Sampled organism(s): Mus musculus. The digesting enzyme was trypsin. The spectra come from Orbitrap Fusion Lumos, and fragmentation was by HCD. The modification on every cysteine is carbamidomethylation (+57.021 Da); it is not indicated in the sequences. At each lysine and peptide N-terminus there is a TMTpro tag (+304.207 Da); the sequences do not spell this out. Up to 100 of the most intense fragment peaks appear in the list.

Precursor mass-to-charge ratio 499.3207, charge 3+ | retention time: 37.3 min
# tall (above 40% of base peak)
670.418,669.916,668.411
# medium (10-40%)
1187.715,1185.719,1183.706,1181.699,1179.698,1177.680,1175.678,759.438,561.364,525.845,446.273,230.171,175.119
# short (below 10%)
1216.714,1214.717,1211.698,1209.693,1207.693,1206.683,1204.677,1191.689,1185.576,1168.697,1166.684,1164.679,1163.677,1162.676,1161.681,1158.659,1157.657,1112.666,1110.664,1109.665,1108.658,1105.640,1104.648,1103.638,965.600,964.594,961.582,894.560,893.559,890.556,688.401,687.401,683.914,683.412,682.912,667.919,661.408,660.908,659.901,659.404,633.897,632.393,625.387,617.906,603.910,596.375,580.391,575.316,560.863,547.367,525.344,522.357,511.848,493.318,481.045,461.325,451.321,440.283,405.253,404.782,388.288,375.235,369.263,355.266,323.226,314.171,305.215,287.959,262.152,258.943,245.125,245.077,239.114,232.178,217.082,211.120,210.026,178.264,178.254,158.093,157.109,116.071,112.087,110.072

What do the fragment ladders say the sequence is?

Taking the precursor at m/z 499.3207 with its charge of 3+, we get a neutral mass of 1494.940 Da.

Beginning at water plus a proton (19.018), read the y ions from the C-terminus:
y1 175.119: +156.101 = R
y2 262.152: +87.033 = S
y3 375.235: +113.083 = L/I
y4 446.273: +71.038 = A
y5 575.316: +129.043 = E
y6 688.401: +113.085 = L/I
y7 759.438: +71.037 = A
Remaining mass between the last y ion and MH+: 736.51 = K(+304.21) with the terminal +304.21

KALEAISR matches; calculated mass 1494.938 Da. Note that the steps do not separate L from I.

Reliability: 99%
Peak assignments:
175.119  y1 +R
262.152  y2 +S
375.235  y3 +I
446.273  y4 +A
575.316  y5 +E
688.401  y6 +L
759.438  y7 +A
369.263  b1++ +K
404.782  b2++ +A
461.325  b3++ +L
525.845  b4++ +E
561.364  b5++ +A
617.906  b6++ +I
157.109  y1-H2O
158.093  y1-NH3
245.125  y2-NH3
493.318  precursor-H2O+++
314.171  int(ALE)
112.087  imm R-NH3
305.215  tag ion